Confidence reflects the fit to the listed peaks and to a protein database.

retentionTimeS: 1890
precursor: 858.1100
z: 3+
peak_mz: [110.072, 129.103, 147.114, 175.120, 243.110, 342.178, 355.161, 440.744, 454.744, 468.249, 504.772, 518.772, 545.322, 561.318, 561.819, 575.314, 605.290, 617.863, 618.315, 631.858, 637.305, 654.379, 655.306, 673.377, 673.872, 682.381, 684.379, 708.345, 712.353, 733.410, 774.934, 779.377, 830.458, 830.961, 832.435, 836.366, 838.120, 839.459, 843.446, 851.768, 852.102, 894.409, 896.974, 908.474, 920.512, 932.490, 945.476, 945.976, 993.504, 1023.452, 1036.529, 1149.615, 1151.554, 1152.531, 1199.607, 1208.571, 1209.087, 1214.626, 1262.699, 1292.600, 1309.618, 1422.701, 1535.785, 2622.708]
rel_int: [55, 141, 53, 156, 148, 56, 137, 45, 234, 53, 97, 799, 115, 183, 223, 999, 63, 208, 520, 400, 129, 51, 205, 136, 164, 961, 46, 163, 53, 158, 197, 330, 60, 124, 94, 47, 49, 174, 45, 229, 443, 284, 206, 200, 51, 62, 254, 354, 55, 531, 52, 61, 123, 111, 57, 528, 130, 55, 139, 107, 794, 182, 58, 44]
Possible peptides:
#1 RQLFHPEQLITGKEDAANNYAR as its M+1 isotope: 90%
Modifications: none
Chemical formula: C112H175N35O35
Theoretical neutral mass: 2570.2990 Da
Matched intensity: 80%
Bond coverage: 14 of 21
Neutral mass: 2571.308 Da (M+1 peak)
Peak annotations:
110.072	immonium H
175.120	y(1)
355.161	internal PEQ
454.744	b(7)^2+
468.249	internal PEQL
518.772	b(8)^2+
545.322	b(4)
575.314	b(9)^2+
631.858	b(10)^2+
637.305	y(5)
655.306	y(12)^2+
673.377	b(11)-H2O^2+
673.872	b(11)-NH3^2+
682.381	b(5)
708.345	y(6)
774.934	b(13)^2+
779.377	y(7)
830.458	b(14)-H2O^2+
830.961	b(14)-H2O^2+ 13C
832.435	y(15)^2+
839.459	b(14)^2+
851.768	precursor-H2O^3+
852.102	precursor-NH3^3+
894.409	y(8)
896.974	b(15)^2+
908.474	b(7)
932.490	b(16)^2+
945.476	y(17)^2+
945.976	y(17)^2+ 13C
1023.452	y(9)
1036.529	b(8)
1149.615	b(9)
1151.554	y(10)
1199.607	y(21)-NH3^2+
1208.571	y(11)
1262.699	b(10)
1292.600	y(12)-NH3
1309.618	y(12)
1422.701	y(13)
1535.785	y(14)

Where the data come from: Taxon: Homo sapiens. Fragmentation = HCD.